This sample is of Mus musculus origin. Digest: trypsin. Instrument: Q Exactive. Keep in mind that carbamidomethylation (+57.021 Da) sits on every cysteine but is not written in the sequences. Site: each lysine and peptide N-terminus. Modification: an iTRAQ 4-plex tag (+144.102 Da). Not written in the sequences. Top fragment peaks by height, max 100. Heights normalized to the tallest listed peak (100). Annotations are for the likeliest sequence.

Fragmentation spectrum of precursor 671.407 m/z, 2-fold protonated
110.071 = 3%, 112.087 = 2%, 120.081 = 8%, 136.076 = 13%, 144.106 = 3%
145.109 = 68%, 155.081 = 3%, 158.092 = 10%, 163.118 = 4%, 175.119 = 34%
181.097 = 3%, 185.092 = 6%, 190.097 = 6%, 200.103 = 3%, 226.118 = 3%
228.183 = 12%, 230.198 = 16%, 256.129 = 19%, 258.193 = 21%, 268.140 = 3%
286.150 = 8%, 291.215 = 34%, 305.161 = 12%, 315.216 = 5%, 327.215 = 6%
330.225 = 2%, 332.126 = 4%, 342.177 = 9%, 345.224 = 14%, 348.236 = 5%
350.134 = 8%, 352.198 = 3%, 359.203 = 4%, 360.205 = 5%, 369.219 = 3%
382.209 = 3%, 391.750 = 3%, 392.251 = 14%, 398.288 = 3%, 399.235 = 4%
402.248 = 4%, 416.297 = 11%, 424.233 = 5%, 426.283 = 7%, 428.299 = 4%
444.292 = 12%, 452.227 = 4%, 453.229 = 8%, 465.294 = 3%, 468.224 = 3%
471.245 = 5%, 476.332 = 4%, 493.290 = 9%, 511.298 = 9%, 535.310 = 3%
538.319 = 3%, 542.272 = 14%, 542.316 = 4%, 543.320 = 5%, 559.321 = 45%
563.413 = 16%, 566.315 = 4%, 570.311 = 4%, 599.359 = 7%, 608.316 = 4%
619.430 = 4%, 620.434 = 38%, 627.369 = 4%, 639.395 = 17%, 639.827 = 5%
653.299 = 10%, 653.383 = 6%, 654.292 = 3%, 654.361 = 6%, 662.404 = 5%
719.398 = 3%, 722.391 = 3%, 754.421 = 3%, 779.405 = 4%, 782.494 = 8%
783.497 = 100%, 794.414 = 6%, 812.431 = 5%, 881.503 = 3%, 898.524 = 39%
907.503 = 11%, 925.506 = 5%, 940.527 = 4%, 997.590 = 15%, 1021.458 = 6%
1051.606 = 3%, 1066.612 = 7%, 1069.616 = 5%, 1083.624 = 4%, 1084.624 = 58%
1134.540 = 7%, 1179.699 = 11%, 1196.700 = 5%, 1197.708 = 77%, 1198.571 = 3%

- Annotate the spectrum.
  m/z 291.215: y(1) +K
m/z 563.413: y(2) +K
m/z 620.434: y(3) +G
m/z 783.497: y(4) +Y
m/z 392.251: y(4)²⁺
m/z 898.524: y(5) +D
m/z 997.590: y(6) +V
m/z 1084.624: y(7) +S
m/z 258.193: b(1) +L
m/z 345.224: b(2) +S
m/z 444.292: b(3) +V
m/z 559.321: b(4) +D
m/z 722.391: b(5) +Y
m/z 779.405: b(6) +G
m/z 1051.606: b(7) +K
m/z 881.503: y(5)-NH3
m/z 1066.612: y(7)-H2O
m/z 327.215: b(2)-H2O
m/z 426.283: b(3)-H2O
m/z 230.198: a(1)
m/z 416.297: a(3)
m/z 662.404: parent-H2O²⁺
m/z 330.225: GK internal
m/z 493.290: YGK internal
m/z 608.316: DYGK internal
m/z 136.076: imm. Y
m/z 145.109: cleaved tag

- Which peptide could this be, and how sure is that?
  LSVDYGKK, probability 0.99